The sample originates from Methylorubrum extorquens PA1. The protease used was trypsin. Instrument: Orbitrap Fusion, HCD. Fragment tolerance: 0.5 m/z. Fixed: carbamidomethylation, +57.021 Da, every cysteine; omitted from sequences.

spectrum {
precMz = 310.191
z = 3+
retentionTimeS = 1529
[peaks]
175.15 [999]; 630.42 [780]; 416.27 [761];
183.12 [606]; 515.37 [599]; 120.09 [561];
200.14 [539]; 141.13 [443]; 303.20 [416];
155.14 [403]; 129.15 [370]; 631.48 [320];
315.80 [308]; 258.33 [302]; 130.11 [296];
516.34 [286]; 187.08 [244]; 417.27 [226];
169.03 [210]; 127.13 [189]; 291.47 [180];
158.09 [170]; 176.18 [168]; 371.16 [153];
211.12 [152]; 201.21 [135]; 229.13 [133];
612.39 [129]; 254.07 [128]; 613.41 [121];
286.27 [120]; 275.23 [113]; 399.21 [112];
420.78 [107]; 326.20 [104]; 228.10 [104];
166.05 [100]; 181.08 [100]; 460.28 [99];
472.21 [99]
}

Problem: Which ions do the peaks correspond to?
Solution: y1 +R at 175.15 | y2 +K at 303.20 | y3 +L at 416.27 | y4 +V at 515.37 | y4++ at 258.33 | y5 +D at 630.42 | y5++ at 315.80 | y5+++ at 211.12 | y5-H2O at 612.39 | b2-NH3 at 169.03 | a2 or y1-NH3 at 158.09 | y3 isotope at 417.27 | y5 isotope at 631.48

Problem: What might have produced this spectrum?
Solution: ANIDVLKR, high, 99%

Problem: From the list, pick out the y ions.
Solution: y1, y2, y3, y4 and y5.